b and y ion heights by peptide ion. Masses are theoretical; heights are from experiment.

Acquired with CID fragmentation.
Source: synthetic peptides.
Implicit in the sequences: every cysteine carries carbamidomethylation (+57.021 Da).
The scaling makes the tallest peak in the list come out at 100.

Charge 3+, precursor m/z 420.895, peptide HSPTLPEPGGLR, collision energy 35
```
* 173.116,2 [y3 2+]
* 175.119,1 [y1]
* 212.103,1 [b4 2+]
* 225.098,1 [b2]
* 250.153,86 [y5 2+]
* 268.645,2 [b5 2+]
* 288.203,1 [y2]
* 314.674,1 [y6 2+]
* 317.171,20 [b6 2+]
* 322.151,1 [b3]
* 345.224,2 [y3]
* 363.201,100 [y7 2+]
* 381.693,29 [b7 2+]
* 402.246,11 [y4]
* 423.199,1 [b4]
* 458.730,1 [b9 2+]
* 470.267,1 [y9 2+]
* 487.241,1 [b10 2+]
* 499.299,70 [y5]
* 536.283,85 [b5]
* 562.309,1 [y11 2+]
* 628.341,4 [y6]
* 633.336,1 [b6]
* 725.394,9 [y7]
* 762.378,26 [b7]
* 838.478,1 [y8]
* 916.452,1 [b9]
```

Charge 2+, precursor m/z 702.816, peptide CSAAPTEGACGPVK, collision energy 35
```
* 246.181,1 [y2]
* 248.070,3 [b2]
* 319.107,22 [b3]
* 343.234,1 [y3]
* 390.144,20 [b4]
* 400.255,3 [y4]
* 409.197,1 [y8 2+]
* 487.197,1 [b5]
* 508.247,6 [y10 2+]
* 543.766,3 [y11 2+]
* 560.286,3 [y5]
* 579.285,1 [y12 2+]
* 588.245,1 [b6]
* 622.801,1 [y13 2+]
* 631.323,1 [y6]
* 688.345,8 [y7]
* 717.287,2 [b7]
* 774.309,1 [b8]
* 817.387,3 [y8]
* 845.346,2 [b9]
* 918.435,2 [y9]
* 1005.376,2 [b10]
* 1015.488,100 [y10]
* 1062.398,1 [b11]
* 1086.525,14 [y11]
* 1157.562,7 [y12]
* 1159.451,1 [b12]
* 1244.594,1 [y13]
* 1258.519,3 [b13]
```

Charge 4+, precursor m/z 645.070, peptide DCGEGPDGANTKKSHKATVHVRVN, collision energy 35
```
* 194.619,1 [y3 2+]
* 208.791,1 [y5 3+]
* 232.129,1 [y2]
* 241.814,3 [y6 3+]
* 244.153,1 [y4 2+]
* 276.065,6 [b2]
* 299.175,1 [y8 3+]
* 312.682,1 [y5 2+]
* 333.086,2 [b3]
* 341.873,1 [y9 3+]
* 362.217,1 [y6 2+]
* 388.230,1 [y3]
* 416.570,1 [y11 3+]
* 444.195,1 [b13 3+]
* 448.259,1 [y8 2+]
* 462.129,4 [b4]
* 473.205,1 [b14 3+]
* 487.299,1 [y4]
* 512.307,1 [y9 2+]
* 518.892,2 [b15 3+]
* 519.150,2 [b5]
* 535.650,1 [y14 3+]
* 573.664,1 [y15 3+]
* 597.343,2 [y16 3+]
* 616.350,29 [y17 3+]
* 618.951,4 [b18 3+]
* 624.352,8 [y11 2+]
* 624.358,8 [y5]
* 651.974,1 [b19 3+]
* 654.692,1 [y18 3+]
* 687.043,22 [y19 3+]
* 688.399,2 [y12 2+]
* 697.661,1 [b20 3+]
* 706.051,70 [y20 3+]
* 723.426,1 [y6]
* 730.683,2 [b21 3+]
* 731.230,1 [b7]
* 749.065,12 [y21 3+]
* 752.447,2 [y13 2+]
* 768.072,100 [y22 3+]
* 782.717,1 [b22 3+]
* 788.252,1 [b8]
* 802.971,1 [y14 2+]
* 821.415,1 [y23 3+]
* 824.474,2 [y7]
* 841.881,1 [b16 2+]
* 859.992,1 [y15 2+]
* 877.400,1 [b17 2+]
* 895.511,1 [y8]
* 924.022,2 [y17 2+]
* 973.332,1 [b10]
* 977.458,1 [b19 2+]
* 1023.606,1 [y9]
* 1074.379,1 [b11]
* 1095.521,1 [b21 2+]
* 1202.474,1 [b12]
```

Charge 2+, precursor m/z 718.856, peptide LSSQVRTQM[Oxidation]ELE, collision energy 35
```
* 261.145,5 [y2]
* 288.155,1 [b3]
* 336.195,1 [b6 2+]
* 390.187,7 [y3]
* 416.214,3 [b4]
* 450.749,1 [b8 2+]
* 511.253,1 [y8 2+]
* 515.282,9 [b5]
* 524.266,4 [b9 2+]
* 537.222,9 [y4]
* 575.282,12 [y9 2+]
* 588.788,77 [b10 2+]
* 618.798,17 [y10 2+]
* 645.330,100 [b11 2+]
* 662.314,6 [y11 2+]
* 665.281,3 [y5]
* 671.383,18 [b6]
* 766.329,7 [y6]
* 772.431,6 [b7]
* 900.490,16 [b8]
* 922.430,23 [y7]
* 1021.498,7 [y8]
* 1047.525,13 [b9]
* 1149.557,2 [y9]
* 1176.568,15 [b10]
* 1236.589,2 [y10]
* 1289.652,2 [b11]
* 1323.621,1 [y11]
```

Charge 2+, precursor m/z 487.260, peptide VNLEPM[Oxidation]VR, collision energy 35
```
* 175.119,1 [y1]
* 214.119,31 [b2]
* 259.641,1 [y4 2+]
* 274.187,1 [y2]
* 324.163,1 [y5 2+]
* 327.203,15 [b3]
* 380.705,3 [y6 2+]
* 421.223,1 [y3]
* 437.726,10 [y7 2+]
* 456.245,38 [b4]
* 518.276,100 [y4]
* 553.298,1 [b5]
* 647.318,37 [y5]
* 700.333,1 [b6]
* 760.402,58 [y6]
* 799.402,1 [b7]
* 874.445,2 [y7]
```

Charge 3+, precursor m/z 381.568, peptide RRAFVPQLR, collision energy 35
```
* 144.605,1 [y2 2+]
* 157.108,9 [b2 2+]
* 175.119,22 [y1]
* 192.627,5 [b3 2+]
* 257.161,44 [y4 2+]
* 266.161,18 [b4 2+]
* 288.203,10 [y2]
* 306.695,2 [y5 2+]
* 313.210,1 [b2]
* 315.695,26 [b5 2+]
* 364.222,10 [b6 2+]
* 380.229,1 [y6 2+]
* 384.247,1 [b3]
* 415.748,2 [y7 2+]
* 416.262,13 [y3]
* 428.251,60 [b7 2+]
* 484.793,22 [b8 2+]
* 493.798,20 [y8 2+]
* 513.314,100 [y4]
* 531.315,2 [b4]
* 612.383,4 [y5]
* 630.383,3 [b5]
* 727.436,1 [b6]
* 759.451,4 [y6]
* 830.488,4 [y7]
* 855.495,2 [b7]
```